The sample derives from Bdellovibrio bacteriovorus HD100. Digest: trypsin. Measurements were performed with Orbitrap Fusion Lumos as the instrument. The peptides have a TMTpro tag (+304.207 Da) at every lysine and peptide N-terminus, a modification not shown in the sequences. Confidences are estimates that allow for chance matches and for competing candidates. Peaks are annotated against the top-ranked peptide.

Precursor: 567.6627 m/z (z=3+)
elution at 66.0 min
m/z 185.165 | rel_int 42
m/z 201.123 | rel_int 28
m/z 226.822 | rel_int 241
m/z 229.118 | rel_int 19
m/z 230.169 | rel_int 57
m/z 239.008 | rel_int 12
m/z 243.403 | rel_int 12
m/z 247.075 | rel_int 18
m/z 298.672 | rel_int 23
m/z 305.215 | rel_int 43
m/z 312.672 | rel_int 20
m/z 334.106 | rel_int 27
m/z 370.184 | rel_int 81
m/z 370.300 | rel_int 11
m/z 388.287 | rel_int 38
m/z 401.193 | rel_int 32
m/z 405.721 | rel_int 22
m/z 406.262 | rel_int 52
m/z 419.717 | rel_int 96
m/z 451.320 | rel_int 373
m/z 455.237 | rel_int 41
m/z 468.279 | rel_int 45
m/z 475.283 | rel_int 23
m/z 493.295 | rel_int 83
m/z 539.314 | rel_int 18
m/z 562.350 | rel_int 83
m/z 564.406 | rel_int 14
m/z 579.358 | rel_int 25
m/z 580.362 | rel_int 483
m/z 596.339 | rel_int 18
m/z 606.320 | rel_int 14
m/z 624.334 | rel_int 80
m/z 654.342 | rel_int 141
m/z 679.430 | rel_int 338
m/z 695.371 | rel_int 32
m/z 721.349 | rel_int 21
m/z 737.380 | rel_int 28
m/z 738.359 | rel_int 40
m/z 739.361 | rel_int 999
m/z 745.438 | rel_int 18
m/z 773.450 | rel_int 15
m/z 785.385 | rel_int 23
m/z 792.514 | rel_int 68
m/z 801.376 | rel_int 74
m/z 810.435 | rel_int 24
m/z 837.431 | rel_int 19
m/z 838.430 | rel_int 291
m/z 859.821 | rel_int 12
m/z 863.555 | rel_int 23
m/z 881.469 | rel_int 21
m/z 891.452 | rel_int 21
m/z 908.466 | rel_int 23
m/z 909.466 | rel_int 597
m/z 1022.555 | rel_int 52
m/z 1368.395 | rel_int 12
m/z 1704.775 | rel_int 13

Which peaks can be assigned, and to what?
- 451.320: y(1)+
- 580.362: y(2)+
- 679.430: y(3)+
- 792.514: y(4)+
- 863.555: y(5)+
- 406.262: b(1)+
- 493.295: b(2)+
- 624.334: b(3)+
- 739.361: b(4)+
- 838.430: b(5)+
- 909.466: b(6)+
- 1022.555: b(7)+
- 562.350: y(2)-H2O+
- 475.283: b(2)-H2O+
- 606.320: b(3)-H2O+
- 721.349: b(4)-H2O+
- 891.452: b(6)-H2O+
- 596.339: a(3)+
- 810.435: a(5)+
- 881.469: a(6)+
- 201.123: int(VE-CO)
- 229.118: int(VE)
- 247.075: int(MD)
- 334.106: int(SMD)
- 305.215: whole tag

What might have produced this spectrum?
TSMDVAIVEK
Estimated confidence: 99%